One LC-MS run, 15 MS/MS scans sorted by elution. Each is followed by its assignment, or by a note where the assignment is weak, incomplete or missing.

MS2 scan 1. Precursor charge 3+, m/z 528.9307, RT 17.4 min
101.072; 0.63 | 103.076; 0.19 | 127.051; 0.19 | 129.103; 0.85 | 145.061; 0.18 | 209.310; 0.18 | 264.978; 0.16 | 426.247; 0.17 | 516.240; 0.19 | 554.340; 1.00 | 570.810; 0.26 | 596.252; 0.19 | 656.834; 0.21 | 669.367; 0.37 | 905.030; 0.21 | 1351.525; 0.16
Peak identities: 101.072 = Imm-Q, 127.051 = b2-H2O, 129.103 = y1-H2O, 145.061 = b2, 554.340 = y5, 570.810 = y10++, 656.834 = y12++, 669.367 = y6
Sequence: GSQGDSKQQN[Deamidated]GPPRK
Posterior probability: 90%
Not ruled out: none found
Elemental formula: C63H105N23O25
Mass error: +3.2 ppm
Bond coverage: 5 of 14
Taxon: Homo sapiens
Neutral mass: 1583.770 Da

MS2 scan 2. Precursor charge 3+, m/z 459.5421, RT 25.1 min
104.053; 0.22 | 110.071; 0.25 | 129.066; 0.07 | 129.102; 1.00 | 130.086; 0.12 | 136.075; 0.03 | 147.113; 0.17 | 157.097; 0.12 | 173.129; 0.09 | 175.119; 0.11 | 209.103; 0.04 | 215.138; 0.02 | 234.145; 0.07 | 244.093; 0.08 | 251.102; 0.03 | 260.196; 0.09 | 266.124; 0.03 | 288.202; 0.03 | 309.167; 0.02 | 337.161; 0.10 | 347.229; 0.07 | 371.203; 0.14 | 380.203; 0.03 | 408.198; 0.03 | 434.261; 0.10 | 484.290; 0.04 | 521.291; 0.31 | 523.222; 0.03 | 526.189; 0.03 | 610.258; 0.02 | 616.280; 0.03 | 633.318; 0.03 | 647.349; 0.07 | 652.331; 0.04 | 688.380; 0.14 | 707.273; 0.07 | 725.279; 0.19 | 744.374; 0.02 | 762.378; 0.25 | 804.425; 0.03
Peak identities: 104.053 = Imm-M, 110.071 = Imm-H, 129.066 = b2, 129.102 = y1-H2O, 130.086 = y1-NH3, 147.113 = y1, 209.103 = internal AH, 260.196 = y2, 266.124 = internal GAH, 309.167 = a4, 337.161 = b4, 347.229 = y3, 380.203 = a5, 408.198 = b5, 434.261 = y4, 521.291 = y5, 523.222 = b6, 610.258 = b7, 652.331 = y6, 707.273 = b8-H2O, 725.279 = b8
Sequence: AGAHAN[Deamidated]SDMSSSLK
Posterior probability: 98%
Not ruled out: none found
Elemental formula: C54H89N17O23S
Mass error: +0.5 ppm
Bond coverage: 11 of 13
Taxon: Homo sapiens
Neutral mass: 1375.604 Da

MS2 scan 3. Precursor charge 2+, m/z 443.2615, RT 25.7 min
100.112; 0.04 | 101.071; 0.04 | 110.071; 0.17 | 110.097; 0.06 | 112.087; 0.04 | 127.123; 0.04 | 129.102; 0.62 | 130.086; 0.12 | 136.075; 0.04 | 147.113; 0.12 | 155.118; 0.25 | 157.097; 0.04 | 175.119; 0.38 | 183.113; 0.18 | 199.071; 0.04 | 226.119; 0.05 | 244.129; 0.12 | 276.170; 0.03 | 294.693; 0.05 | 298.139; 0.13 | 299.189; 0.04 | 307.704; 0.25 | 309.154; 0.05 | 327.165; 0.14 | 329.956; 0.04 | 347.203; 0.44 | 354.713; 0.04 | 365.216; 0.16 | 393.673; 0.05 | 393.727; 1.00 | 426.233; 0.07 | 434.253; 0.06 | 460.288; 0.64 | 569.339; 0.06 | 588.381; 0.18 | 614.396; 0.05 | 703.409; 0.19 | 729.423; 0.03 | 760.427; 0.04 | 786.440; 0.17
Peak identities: nothing assigned
Sequence: unknown
Neutral mass: 884.508 Da

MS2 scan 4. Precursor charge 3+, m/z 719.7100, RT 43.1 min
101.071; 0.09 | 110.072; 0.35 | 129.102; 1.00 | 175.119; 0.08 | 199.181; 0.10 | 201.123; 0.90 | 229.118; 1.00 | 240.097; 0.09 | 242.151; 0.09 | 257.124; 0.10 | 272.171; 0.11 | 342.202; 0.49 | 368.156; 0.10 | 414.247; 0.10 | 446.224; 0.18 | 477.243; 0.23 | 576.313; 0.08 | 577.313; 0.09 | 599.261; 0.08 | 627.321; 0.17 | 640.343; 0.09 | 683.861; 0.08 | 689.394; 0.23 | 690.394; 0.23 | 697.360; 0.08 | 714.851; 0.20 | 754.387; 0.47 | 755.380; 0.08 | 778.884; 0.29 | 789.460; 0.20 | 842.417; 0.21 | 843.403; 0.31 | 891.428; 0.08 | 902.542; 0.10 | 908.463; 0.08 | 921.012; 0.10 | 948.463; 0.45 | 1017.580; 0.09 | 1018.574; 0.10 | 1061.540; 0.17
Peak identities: 101.071 = Imm-Q, 110.072 = Imm-H, 175.119 = y1, 201.123 = a2, 229.118 = b2, 242.151 = internal LQ, 257.124 = internal QQ, 272.171 = y2, 342.202 = b3, 414.247 = y4, 446.224 = y9++, 640.343 = y6, 697.360 = y7, 714.851 = y14-NH3++, 754.387 = y8, 778.884 = y15-NH3++, 842.417 = y16-H2O++, 891.428 = y9, 948.463 = y10, 1061.540 = y11
Sequence: DILLQQQQQLGHGGPEAAPR picked at isotope +1
Posterior probability: 25%
Not ruled out: DILLQQ[Deamidated]QQQLGHGGPEAAPR [15%]; DILLQQQ[Deamidated]QQLGHGGPEAAPR [15%]; DILLQQQQ[Deamidated]QLGHGGPEAAPR [15%]
Neutral mass: 2156.108 Da (M+1 peak)

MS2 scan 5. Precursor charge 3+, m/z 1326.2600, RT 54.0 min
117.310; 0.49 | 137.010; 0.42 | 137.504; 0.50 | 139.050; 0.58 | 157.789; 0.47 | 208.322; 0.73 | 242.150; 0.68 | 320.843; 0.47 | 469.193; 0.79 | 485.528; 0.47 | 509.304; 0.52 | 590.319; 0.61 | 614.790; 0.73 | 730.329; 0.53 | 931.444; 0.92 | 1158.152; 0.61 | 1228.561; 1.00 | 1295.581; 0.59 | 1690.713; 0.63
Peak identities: 242.150 = b2, 469.193 = b4-NH3, 590.319 = y5, 614.790 = y11++, 931.444 = y8, 1228.561 = y11
Sequence: QLEDILSTYC[Carbamidomethyl]VDNNQGGPGEDGAQGEPAEPEDAEKSR picked at isotope +1
Posterior probability: 50%
Not ruled out: none found
Neutral mass: 3975.758 Da (M+1 peak)

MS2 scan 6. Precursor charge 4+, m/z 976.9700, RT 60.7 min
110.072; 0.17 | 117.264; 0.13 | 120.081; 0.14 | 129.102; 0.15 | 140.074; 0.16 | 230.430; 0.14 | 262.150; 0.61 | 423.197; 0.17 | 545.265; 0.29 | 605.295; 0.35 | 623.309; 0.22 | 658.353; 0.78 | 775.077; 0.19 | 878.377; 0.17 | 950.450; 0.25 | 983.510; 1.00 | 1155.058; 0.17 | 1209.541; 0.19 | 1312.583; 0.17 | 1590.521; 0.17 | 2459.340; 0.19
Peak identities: 110.072 = Imm-H, 120.081 = Imm-F, 262.150 = y2, 423.197 = b4, 545.265 = y5, 605.295 = b6-H2O, 623.309 = b6, 658.353 = y6, 950.450 = b9, 983.510 = y9, 1155.058 = b21++, 1209.541 = b11
Sequence: N[Deamidated]GLHTVPTEMQFLASTEAKDHPGETEVPLDLPADSR picked at isotope +1
Posterior probability: 90%
Not ruled out: none found
Elemental formula: C168H263N45O60S
Bond coverage: 9 of 35
Taxon: Homo sapiens
Neutral mass: 3903.851 Da (M+1 peak)

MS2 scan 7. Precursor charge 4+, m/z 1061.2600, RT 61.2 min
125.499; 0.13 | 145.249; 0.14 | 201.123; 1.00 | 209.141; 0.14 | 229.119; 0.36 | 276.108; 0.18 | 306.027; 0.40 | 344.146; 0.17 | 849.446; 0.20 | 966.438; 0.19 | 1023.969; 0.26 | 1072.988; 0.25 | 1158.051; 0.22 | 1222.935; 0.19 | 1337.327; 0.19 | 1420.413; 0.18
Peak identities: 201.123 = a2, 229.119 = b2, 344.146 = b3, 849.446 = y7, 1023.969 = y18++, 1222.935 = y34+++
Sequence: DIDSGSPAEEAGLKNNDLVVAVN[Deamidated]GESVETLDHDSVVEM[Oxidation]IR picked at isotope +1
Posterior probability: 35%
Not ruled out: DIDSGSPAEEAGLKNNDLVVAVNGESVETLDHDSVVEM[Oxidation]IR picked at isotope +2 [15%]; DIDSGSPAEEAGLKNN[Deamidated]DLVVAVNGESVETLDHDSVVEM[Oxidation]IR picked at isotope +1 [5%]; DIDSGSPAEEAGLKN[Deamidated]NDLVVAVNGESVETLDHDSVVEM[Oxidation]IR picked at isotope +1 [5%]
Deamidation and a 13C precursor both add about 1 Da.
Neutral mass: 4241.011 Da (M+1 peak)

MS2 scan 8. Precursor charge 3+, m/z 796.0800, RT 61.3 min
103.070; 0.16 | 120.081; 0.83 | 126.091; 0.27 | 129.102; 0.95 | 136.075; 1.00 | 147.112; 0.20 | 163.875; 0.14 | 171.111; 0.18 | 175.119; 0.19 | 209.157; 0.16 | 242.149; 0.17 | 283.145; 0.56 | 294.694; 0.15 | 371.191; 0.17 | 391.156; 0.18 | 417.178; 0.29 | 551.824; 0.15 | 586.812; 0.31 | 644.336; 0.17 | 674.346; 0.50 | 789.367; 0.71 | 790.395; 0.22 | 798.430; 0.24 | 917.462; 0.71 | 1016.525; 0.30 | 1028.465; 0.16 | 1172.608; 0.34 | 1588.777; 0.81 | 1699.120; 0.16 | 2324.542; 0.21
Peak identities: 120.081 = Imm-F, 171.111 = b1, 175.119 = y1, 242.149 = b2, 371.191 = b3, 586.812 = y11++, 644.336 = y12++, 674.346 = y6, 789.367 = y7, 790.395 = prec-NH3+++, 798.430 = b7, 917.462 = y8, 1016.525 = y9, 1172.608 = y11, 1588.777 = y15
Sequence: [Acetyl]-KAEVNTIPGFDGVVKDAEEAVR
Posterior probability: 85%
Not ruled out: none found
Elemental formula: C104H168N28O36
Mass error: +0.2 ppm
Bond coverage: 11 of 21
Taxon: Homo sapiens
Neutral mass: 2385.218 Da

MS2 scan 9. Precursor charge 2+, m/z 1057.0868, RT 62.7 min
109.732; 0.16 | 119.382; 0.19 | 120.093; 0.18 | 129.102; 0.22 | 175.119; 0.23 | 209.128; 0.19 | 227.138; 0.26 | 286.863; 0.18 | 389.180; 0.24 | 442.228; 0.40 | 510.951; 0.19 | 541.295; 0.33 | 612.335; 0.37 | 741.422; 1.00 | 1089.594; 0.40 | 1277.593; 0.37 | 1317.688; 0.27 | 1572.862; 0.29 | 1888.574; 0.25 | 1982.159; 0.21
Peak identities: 175.119 = y1, 209.128 = b2-H2O, 227.138 = b2, 442.228 = b4, 541.295 = b5, 612.335 = b6, 741.422 = y7, 1089.594 = y10, 1572.862 = y15
Sequence: [Acetyl]-IASQVAALDLGYKPGVEAIR
Posterior probability: 40%
Not ruled out: none found
Neutral mass: 2112.159 Da

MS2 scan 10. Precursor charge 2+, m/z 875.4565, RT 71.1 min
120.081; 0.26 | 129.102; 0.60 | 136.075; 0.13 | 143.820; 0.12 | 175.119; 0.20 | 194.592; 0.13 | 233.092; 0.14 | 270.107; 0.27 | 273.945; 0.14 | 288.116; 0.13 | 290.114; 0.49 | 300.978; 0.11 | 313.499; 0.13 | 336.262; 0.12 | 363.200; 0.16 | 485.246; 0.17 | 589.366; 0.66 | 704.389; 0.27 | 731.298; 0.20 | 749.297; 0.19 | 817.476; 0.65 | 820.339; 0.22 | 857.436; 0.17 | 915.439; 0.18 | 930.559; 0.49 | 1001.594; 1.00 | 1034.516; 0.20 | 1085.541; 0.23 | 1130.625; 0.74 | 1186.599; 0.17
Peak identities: 120.081 = Imm-F, 175.119 = y1, 233.092 = b2, 290.114 = b3, 363.200 = y3, 589.366 = y5, 704.389 = y6, 731.298 = b7-H2O, 749.297 = b7, 817.476 = y7, 820.339 = b8, 930.559 = y8, 1001.594 = y9, 1130.625 = y10
Sequence: [Formyl]-GFGSDKEAILDIITSR
Posterior probability: 90%
Not ruled out: none found
Elemental formula: C76H124N20O27
Mass error: +2.3 ppm
Bond coverage: 10 of 15
Taxon: Homo sapiens
Neutral mass: 1748.898 Da

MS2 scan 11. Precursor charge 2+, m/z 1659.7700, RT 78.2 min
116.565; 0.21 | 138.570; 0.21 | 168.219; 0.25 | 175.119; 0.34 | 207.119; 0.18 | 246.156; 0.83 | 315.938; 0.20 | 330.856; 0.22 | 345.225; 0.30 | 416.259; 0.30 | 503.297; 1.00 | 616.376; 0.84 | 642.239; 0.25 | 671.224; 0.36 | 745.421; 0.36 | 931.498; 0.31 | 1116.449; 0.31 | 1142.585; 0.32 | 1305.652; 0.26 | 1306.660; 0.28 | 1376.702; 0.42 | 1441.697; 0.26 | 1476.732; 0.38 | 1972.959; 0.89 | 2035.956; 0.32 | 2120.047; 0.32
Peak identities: 175.119 = y1, 246.156 = y2, 345.225 = y3, 416.259 = y4, 503.297 = y5, 616.376 = y6, 642.239 = b7-H2O, 745.421 = y7, 931.498 = y8, 1116.449 = b12-H2O, 1305.652 = y11-CH4SO, 1306.660 = y11-CH4SO iso1, 1376.702 = y12-CH4SO, 2035.956 = y18
Sequence: LSGGDDDAAGQFFPEAAQVAYQM[Oxidation]WELSAVAR picked at isotope +2
Posterior probability: 80%
Not ruled out: LSGGDDDAAGQFFPEAAQVAYQ[Deamidated]M[Oxidation]WELSAVAR picked at isotope +1 [5%]
Deamidation and a 13C precursor both add about 1 Da.
Taxon: Homo sapiens
Neutral mass: 3317.525 Da (M+2 peak)

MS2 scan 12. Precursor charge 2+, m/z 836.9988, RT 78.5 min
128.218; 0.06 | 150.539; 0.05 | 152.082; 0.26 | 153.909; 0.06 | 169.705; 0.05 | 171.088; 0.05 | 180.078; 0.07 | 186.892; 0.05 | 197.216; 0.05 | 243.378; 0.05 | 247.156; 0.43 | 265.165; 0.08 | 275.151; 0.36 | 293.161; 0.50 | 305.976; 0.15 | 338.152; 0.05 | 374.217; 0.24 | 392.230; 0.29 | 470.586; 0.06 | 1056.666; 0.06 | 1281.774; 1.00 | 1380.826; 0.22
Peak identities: 152.082 = a1, 180.078 = b1, 265.165 = a2, 275.151 = b2-H2O, 293.161 = b2, 374.217 = b3-H2O, 392.230 = b3, 1056.666 = y9, 1281.774 = y12, 1380.826 = y13
Sequence: [Acetyl]-HLVPGAPFLLQALVR
Posterior probability: 30%
Not ruled out: none found
Neutral mass: 1671.983 Da

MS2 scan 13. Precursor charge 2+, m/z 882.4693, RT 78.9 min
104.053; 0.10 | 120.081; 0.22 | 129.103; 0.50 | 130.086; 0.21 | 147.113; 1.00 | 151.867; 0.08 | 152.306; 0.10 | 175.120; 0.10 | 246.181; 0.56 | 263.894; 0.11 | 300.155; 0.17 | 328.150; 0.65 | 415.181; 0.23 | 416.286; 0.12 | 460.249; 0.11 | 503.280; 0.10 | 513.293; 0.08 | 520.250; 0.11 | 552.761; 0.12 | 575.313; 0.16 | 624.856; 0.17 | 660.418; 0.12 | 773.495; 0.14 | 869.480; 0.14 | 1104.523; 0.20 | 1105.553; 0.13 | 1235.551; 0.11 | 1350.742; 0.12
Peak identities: 104.053 = Imm-M, 120.081 = Imm-F, 129.103 = y1-H2O, 130.086 = y1-NH3, 147.113 = y1, 246.181 = y2, 300.155 = a3, 328.150 = b3, 415.181 = b4, 416.286 = y4, 552.761 = b10++, 660.418 = y6, 773.495 = y7, 1104.523 = b10, 1235.551 = b11
Sequence: [Formyl]-GELSGDFEKLMLAVVK
Posterior probability: 90%
Not ruled out: none found
Elemental formula: C79H130N18O25S
Mass error: +3.7 ppm
Bond coverage: 8 of 15
Taxon: Homo sapiens
Neutral mass: 1762.924 Da

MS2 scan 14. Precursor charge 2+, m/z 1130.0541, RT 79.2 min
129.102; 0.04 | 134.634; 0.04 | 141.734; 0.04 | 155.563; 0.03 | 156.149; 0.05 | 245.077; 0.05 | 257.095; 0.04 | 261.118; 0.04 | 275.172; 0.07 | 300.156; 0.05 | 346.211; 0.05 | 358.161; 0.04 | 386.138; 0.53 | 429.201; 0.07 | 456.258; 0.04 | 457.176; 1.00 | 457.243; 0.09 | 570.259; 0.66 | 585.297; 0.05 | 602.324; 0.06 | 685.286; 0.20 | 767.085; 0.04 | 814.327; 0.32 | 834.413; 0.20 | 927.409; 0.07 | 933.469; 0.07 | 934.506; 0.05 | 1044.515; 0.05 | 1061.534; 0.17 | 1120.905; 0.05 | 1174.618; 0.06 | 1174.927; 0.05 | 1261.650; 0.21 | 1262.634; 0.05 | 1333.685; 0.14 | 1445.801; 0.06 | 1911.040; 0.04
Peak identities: 129.102 = y1-H2O, 245.077 = internal DE, 257.095 = b2, 275.172 = y2, 300.156 = internal ALD, 346.211 = y3, 358.161 = internal LDE, 386.138 = b3, 456.258 = y4-H2O, 457.176 = b4, 457.243 = y4-NH3, 570.259 = b5, 585.297 = y5-NH3, 602.324 = y5, 685.286 = b6, 814.327 = b7, 834.413 = y7, 927.409 = b8, 933.469 = y8, 1044.515 = y9-NH3, 1061.534 = y9, 1174.618 = y10, 1261.650 = y11, 1445.801 = y13
Sequence: C[Pyro-carbamidomethyl]IEALDELASLQVTMQQAQK
Posterior probability: 75%
Not ruled out: none found
Neutral mass: 2258.094 Da

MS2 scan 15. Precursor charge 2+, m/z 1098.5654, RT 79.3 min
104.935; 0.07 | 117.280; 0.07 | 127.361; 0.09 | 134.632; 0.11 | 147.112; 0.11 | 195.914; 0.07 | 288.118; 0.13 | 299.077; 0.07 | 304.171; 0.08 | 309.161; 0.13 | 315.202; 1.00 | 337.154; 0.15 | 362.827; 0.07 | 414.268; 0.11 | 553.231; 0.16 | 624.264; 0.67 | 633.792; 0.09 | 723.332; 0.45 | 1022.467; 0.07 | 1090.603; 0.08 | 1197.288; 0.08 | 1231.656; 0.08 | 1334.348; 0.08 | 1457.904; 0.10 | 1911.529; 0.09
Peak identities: 147.112 = y1, 288.118 = internal SEA, 309.161 = a2, 315.202 = y3, 337.154 = b2, 414.268 = y4, 553.231 = b4, 624.264 = b5, 723.332 = b6, 1022.467 = b9, 1231.656 = y13
Sequence: [Acetyl]-FFSEAVIEGLASDGGLFVPAK
Posterior probability: 40%
Not ruled out: none found
Neutral mass: 2195.116 Da

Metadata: Species: Homo sapiens. Recorded for this sample: run type: fraction series; material: kidney cortex biopsy, pooled; fraction: gel slice 10. Protease for the digest: trypsin. Tandem mass spectra were obtained on Q Exactive HF.